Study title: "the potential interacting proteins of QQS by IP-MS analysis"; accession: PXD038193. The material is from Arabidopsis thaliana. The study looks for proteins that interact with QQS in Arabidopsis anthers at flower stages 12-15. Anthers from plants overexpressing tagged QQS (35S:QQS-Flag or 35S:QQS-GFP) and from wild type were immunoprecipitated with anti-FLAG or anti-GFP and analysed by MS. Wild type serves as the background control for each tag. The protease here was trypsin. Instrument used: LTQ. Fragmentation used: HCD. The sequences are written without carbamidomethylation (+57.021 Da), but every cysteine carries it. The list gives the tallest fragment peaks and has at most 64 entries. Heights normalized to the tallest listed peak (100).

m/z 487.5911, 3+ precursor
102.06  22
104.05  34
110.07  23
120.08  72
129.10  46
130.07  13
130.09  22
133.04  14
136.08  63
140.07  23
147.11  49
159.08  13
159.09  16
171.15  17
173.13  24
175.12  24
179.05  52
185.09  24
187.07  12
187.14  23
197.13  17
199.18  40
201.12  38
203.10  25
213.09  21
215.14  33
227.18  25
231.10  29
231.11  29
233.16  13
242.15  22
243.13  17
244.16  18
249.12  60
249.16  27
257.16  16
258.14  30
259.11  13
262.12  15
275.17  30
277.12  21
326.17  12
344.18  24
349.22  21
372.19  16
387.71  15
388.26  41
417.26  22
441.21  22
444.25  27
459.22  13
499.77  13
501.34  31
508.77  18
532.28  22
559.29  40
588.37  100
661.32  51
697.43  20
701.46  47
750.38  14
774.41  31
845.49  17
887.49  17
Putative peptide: ETLTELIEDNRK 99%
PTMs: none; Elemental formula: C61H105N17O24; Monoisotopic mass: 1459.7518 Da; Backbone bonds with an ion: 9 of 11; Measured neutral mass: 1459.751 Da; Residues the ladder does not order: E1-T2, N10-R11
Peaks accounted for: 102.06 -> a1, 129.10 -> y1-H2O, 130.09 -> y1-NH3, 147.11 -> y1, 203.10 -> a2, 213.09 -> b2-H2O, 231.10 -> b2, 326.17 -> b3-H2O, 344.18 -> b3, 387.71 -> y6²⁺, 417.26 -> y3, 444.25 -> y7²⁺, 499.77 -> y8-H2O²⁺, 508.77 -> y8²⁺, 532.28 -> y4, 559.29 -> y9²⁺, 661.32 -> y5, 774.41 -> y6, 887.49 -> y7